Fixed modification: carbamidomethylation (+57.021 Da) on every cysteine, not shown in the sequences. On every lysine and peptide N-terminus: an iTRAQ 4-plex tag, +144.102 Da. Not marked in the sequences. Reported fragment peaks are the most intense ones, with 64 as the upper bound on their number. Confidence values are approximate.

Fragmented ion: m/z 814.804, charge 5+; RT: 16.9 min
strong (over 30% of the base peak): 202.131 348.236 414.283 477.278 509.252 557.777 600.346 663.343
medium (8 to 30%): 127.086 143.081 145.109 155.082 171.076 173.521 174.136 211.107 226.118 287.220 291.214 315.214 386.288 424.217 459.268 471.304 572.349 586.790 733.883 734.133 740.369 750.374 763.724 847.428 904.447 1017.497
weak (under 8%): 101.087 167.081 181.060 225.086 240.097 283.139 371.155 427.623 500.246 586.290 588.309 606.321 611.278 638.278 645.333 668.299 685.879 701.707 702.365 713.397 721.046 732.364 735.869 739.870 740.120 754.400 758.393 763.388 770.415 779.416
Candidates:
#1 GLVGEP(ox)GP(ox)AGSKGESGNKGEP(ox)GSAGP(ox)QGPP(ox)GPSGEEGK, 65%
#2 GLVGEP(ox)GP(ox)AGSKGESGNKGEP(ox)GSAGPQGP(ox)P(ox)GPSGEEGK, 10%
#3 other, 25%
Peak annotations under the best match:
557.777,y10++
600.346,b5+
348.236,y2+
202.131,b1+
509.252,y9++
477.278,y3+
414.283,b3+
663.343,y5+
315.214,b2+
386.288,a3+
424.217,y7++
847.428,y7+
174.136,a1+
471.304,b4+
750.374,y6+
459.268,y3-H2O+
171.076,internal-P(ox)G
1017.497,y9+
287.220,a2+
291.214,y1+
143.081,internal-P(ox)G-CO
904.447,y8+
127.086,internal-GP-CO
572.349,a5+
145.109,whole tag
155.082,internal-GP
586.790,y11++ isotope
211.107,internal-PP(ox)
500.246,y9-H2O++
586.290,y11++
770.415,b7+
685.879,b12++
606.321,y4+
283.139,internal-QGP
588.309,y4-H2O+
732.364,y6-H2O+
758.393,b20+++
645.333,y5-H2O+
713.397,b6+
371.155,internal-PSGE

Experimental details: Source species: Homo sapiens. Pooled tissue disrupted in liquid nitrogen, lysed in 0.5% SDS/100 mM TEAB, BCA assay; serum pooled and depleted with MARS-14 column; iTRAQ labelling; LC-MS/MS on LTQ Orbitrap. Recorded for this sample: material: brain vessel tissue; groups in itraq mix: control and three intracranial aneurysm subgroups (pooled). Enzyme used for proteolysis: trypsin. Spectra were recorded on LTQ Orbitrap using HCD fragmentation.